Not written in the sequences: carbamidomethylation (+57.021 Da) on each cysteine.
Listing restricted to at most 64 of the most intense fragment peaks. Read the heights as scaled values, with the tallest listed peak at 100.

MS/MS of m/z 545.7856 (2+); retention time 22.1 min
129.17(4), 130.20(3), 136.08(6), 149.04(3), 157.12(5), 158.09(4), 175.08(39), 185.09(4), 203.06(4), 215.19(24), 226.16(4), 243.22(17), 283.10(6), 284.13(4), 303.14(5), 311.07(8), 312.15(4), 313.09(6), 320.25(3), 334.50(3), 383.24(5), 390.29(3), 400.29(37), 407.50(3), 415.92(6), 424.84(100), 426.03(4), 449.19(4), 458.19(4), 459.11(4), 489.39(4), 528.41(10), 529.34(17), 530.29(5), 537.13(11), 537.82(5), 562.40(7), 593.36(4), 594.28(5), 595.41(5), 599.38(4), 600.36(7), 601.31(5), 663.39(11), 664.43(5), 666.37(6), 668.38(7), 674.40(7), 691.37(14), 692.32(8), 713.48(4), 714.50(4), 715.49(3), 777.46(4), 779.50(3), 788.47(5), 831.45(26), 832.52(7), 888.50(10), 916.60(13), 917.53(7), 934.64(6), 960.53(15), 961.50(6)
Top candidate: LEYREPQR
Posterior probability: 99%
Elemental formula: C47H75N15O15; Precursor error: -0.1 ppm; Explained intensity: 69%; Bonds covered: 5 of 7; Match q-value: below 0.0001; Protein match: Polyketide synthase (pks, Q3L885); Residues: 759-766; Neutral mass: 1089.557 Da; Order taken from the database: L1-E2, Y3-R4
Peak assignments:
  175.08 y1
  400.29 y3
  529.34 y4
  424.84 y6 2+
  243.22 b2
  562.40 b4
  691.37 b5
  788.47 b6
  916.60 b7
  383.24 y3-NH3
  668.38 y5-NH3
  831.45 y6-NH3
  960.53 y7-NH3
  674.40 b5-NH3
  215.19 a2
  663.39 a5
  888.50 a7
  537.13 p-H2O 2+
  136.08 imm. Y
  530.29 y4 13C
  692.32 b5 13C
  832.52 y6-NH3 13C
  917.53 b7 13C
  961.50 y7-NH3 13C

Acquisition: Biological source: Mycolicibacterium smegmatis. Sample details: material: whole cells; medium: Middlebrook 7H9; time: mid-exponential phase (OD600 0.8); genotype: wild type. The protein sample was treated with trypsin for digestion. Instrument for these spectra: Orbitrap Fusion. Fragment tolerance: 0.5 m/z.